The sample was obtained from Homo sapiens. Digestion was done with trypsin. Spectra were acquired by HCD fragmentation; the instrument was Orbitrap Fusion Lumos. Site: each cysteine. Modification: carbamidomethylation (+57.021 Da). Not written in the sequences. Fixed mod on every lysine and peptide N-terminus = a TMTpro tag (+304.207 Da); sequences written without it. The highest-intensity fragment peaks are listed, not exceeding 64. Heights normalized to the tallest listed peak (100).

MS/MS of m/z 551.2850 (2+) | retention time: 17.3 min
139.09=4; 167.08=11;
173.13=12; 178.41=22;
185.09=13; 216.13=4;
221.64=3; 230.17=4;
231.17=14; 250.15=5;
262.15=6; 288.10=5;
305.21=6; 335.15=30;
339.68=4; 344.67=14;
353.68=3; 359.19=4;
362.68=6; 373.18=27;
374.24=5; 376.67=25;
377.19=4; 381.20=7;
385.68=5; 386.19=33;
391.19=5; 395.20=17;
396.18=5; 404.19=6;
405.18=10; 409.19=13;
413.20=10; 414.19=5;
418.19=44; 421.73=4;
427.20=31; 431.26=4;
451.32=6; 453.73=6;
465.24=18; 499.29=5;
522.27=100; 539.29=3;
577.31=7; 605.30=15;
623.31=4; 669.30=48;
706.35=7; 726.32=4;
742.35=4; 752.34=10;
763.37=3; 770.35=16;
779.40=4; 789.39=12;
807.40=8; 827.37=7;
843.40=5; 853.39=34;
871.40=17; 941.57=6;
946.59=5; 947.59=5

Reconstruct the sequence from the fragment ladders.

With m/z 551.2850 and charge 2+, the precursor has a neutral mass of 1100.555 Da.

Reading the b ions from the N-terminus, with a proton (1.007) as the start:
b1 465.24: +464.23 = C(+57.02) with the terminal +304.21
b2 522.27: +57.03 = G
b3 669.30: +147.03 = M(+15.99)
b4 770.35: +101.05 = T
b5 871.40: +101.05 = T
MH+ less water exceeds the last b ion by 212.15, corresponding to a gap that fits L/I + V (order open)

Sequence with mass gaps: CGM[Oxidation]TT(212.15 Da).

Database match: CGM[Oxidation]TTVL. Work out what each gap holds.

212.15 Da is VL, whose residues add up to 212.152.
Whole peptide: calculated 1100.553 Da, measured 1100.555.

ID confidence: very strong, 98%
Marked peaks: y2 at 231.17 | b1 at 465.24 | b2 at 522.27 | b3 at 669.30 | b4 at 770.35 | b5 at 871.40 | b3-CH4SO at 605.30 | b4-CH4SO at 706.35 | b4-H2O at 752.34 | b5-CH4SO at 807.40 | b5-H2O at 853.39 | a4 at 742.35 | a5 at 843.40 | intact tag at 305.21